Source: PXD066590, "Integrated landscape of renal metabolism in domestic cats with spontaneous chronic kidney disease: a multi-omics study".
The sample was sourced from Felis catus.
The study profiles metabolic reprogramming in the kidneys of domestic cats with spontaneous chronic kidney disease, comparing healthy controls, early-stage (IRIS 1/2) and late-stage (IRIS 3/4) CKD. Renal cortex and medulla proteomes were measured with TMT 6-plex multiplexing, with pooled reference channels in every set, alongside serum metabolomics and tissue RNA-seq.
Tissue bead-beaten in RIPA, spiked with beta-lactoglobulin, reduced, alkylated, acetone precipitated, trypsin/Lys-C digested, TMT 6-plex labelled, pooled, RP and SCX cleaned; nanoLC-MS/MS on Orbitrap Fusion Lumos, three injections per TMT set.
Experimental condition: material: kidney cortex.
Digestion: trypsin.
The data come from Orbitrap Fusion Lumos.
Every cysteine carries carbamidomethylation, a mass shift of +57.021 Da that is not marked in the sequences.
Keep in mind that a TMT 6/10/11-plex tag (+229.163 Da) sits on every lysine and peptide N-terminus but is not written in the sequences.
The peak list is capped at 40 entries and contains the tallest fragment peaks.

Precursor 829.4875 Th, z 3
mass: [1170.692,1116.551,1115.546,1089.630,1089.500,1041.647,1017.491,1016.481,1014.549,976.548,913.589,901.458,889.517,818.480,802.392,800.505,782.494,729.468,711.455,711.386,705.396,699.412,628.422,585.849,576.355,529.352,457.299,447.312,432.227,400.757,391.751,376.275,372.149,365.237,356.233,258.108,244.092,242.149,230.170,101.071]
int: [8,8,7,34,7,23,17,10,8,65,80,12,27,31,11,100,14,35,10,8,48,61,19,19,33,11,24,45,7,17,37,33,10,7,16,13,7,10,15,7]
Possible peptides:
  VLSVTAIQENLISALEEAK | firm, 99%
Precursor mass error: -0.1 ppm; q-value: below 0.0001; Source protein: Trifunctional purine biosynthetic protein adenosine-3 (GART, A0ABI7YY15); Measured neutral mass: 2485.441 Da
Interpreted peaks: {"Imm-Q": 101.071, "whole tag": 230.170, "internal IQ": 242.149, "internal EN": 244.092, "internal QE": 258.108, "internal QEN": 372.149, "y1": 376.275, "y2": 447.312, "b3": 529.352, "y3": 576.355, "b4": 628.422, "y4": 705.396, "b5-H2O": 711.455, "b5": 729.468, "b6-H2O": 782.494, "b6": 800.505, "y5": 818.480, "y6": 889.517, "b7": 913.589, "y7": 976.548, "y17-NH3 2+": 1014.549, "b8": 1041.647, "y8": 1089.630, "b9": 1170.692}